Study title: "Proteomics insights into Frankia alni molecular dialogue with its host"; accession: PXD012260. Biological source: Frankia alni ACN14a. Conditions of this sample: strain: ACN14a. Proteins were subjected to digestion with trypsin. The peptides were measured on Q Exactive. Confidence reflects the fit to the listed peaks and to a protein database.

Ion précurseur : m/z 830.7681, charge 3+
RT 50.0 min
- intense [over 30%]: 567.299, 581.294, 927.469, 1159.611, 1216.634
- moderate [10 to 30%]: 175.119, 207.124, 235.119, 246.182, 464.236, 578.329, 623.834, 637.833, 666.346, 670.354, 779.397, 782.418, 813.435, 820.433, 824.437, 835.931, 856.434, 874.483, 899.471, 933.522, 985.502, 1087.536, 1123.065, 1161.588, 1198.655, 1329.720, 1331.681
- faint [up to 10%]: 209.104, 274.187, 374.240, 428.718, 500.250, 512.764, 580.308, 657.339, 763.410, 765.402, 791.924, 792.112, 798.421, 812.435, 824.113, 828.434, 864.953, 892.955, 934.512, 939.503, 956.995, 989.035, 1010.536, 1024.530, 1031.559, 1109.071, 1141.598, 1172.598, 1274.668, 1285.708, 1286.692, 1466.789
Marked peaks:
246.182	y2 +VK
374.240	y4 +GA
578.329	y6 +GF
763.410	y8 +GQ
820.433	y9 +G
933.522	y10 +L
1159.611	y12 +PE
580.308	y12(2+)
1216.634	y13 +G
1329.720	y14 +L
1466.789	y15 +H
782.418	y16(2+) +P
500.250	b4
670.354	b6 +GL
856.434	b7 +W
428.718	b7(2+)
927.469	b8 +A
464.236	b8(2+)
1024.530	b9 +P
512.764	b9(2+)
1161.588	b10 +H
581.294	b10(2+)
1274.668	b11 +L
637.833	b11(2+)
1331.681	b12 +G
666.346	b12(2+)
779.397	b14(2+) +PE
835.931	b15(2+) +L
892.955	b17(2+) +GG
956.995	b18(2+) +Q
985.502	b19(2+) +G
1087.536	b21(2+) +FG
1123.065	b22(2+) +A
1172.598	b23(2+) +V
1141.598	y12-18
1109.071	y22-18(2+)
657.339	b12-18(2+)
828.434	a7
899.471	a8
207.124	PH-28 internal
235.119	PH internal
Putative peptide: VRDEGLWAPHLGPELGGQGFGAVK (confidence 99%)
PTMs: none; Formula: C113H172N32O32; Error: +0.4 ppm; Share of listed intensity explained: 79%; Backbone bonds with an ion: 18 of 23; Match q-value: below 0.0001; Source protein: Acyl-CoA dehydrogenase (FRAAL3561, Q0RJV6); Residues the ladder does not order: V1-E4, G5-L6, P13-E14